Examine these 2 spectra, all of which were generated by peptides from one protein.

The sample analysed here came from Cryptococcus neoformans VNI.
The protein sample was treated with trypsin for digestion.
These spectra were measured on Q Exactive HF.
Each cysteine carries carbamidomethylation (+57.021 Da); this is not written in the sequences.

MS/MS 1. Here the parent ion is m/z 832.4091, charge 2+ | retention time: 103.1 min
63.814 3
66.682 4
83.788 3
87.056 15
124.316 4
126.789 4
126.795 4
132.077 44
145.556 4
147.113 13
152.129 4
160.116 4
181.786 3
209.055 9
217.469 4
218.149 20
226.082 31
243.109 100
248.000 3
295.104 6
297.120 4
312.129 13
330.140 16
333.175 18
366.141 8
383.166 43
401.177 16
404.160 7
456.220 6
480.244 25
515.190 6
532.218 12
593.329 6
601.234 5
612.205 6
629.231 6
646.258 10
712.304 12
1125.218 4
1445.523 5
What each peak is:
mz,ion
147.113,y1
218.149,y2
333.175,y3
480.244,y4
593.329,y5
243.109,b2
330.140,b3
401.177,b4
532.218,b5
646.258,b6
226.082,b2-NH3
312.129,b3-H2O
383.166,b4-H2O
515.190,b5-NH3
629.231,b6-NH3
87.056,a1
404.160,int SAMN
Candidates, best first:
1. NQSAMNPLNTIFDAK	99%

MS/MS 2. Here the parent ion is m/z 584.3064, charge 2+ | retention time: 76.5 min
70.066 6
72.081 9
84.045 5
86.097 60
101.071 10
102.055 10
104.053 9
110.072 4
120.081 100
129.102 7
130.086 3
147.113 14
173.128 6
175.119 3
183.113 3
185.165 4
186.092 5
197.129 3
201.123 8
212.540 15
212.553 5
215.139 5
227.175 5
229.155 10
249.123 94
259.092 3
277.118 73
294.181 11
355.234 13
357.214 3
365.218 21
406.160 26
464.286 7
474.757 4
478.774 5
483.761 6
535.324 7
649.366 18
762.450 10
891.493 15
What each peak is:
mz,ion
147.113,y1
294.181,y2
365.218,y3
464.286,y4
535.324,y5
649.366,y6
762.450,y7
891.493,y8
277.118,b2
406.160,b3
129.102,y1-H2O
130.086,y1-NH3
249.123,a2
259.092,int EE
72.081,Imm-V
84.045,Imm-E-H2O
86.097,Imm-L/I
102.055,Imm-E
120.081,Imm-F
Candidates, best first:
1. FEEINAVAFK	99%

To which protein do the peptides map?
non-chaperonin molecular chaperone ATPase (CNAG_00334, J9VEL7).

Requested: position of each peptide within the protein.
NQSAMNPLNTIFDAK (61-75), FEEINAVAFK (306-315).

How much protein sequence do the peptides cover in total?
That is 25 of 614 residues, so 4%.